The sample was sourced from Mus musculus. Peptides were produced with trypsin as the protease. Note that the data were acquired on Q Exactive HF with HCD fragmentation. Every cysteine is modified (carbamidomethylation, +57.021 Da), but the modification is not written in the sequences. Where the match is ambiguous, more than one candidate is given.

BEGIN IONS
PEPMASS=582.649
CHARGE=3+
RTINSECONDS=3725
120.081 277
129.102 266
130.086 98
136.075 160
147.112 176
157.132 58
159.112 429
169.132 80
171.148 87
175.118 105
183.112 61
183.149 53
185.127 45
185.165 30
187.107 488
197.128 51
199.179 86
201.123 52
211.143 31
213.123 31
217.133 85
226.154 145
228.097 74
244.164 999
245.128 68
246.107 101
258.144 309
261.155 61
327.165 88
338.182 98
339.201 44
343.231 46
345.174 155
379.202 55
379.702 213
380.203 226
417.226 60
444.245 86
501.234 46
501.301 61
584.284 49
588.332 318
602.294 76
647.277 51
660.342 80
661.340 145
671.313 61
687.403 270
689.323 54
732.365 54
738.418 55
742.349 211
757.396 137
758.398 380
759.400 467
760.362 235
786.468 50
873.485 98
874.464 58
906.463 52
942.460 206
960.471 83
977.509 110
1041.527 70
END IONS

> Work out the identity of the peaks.
244.164 y2 | 588.332 y6 | 258.144 SAV internal | 687.403 y7 | 129.102 y1-H2O | 760.362 b7 | 742.349 b7-H2O | 942.460 b9-H2O | 147.112 y1 | 136.075 immonium Y | 345.174 VSSA internal | 226.154 y2-H2O | 246.107 SSA internal | 130.086 y1-NH3 | 338.182 b3 | 960.471 b9 | 602.294 b5 | 228.097 SSA-H2O internal | 1041.527 b10-H2O | 671.313 b6-H2O | 183.112 b2-H2O | 501.301 y5 | 689.323 b6 | 732.365 a7 | 201.123 b2 | 786.468 y8 | 584.284 b5-H2O | 343.231 y3

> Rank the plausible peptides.
#1 LSHYTSALSVVSSAVPK 99%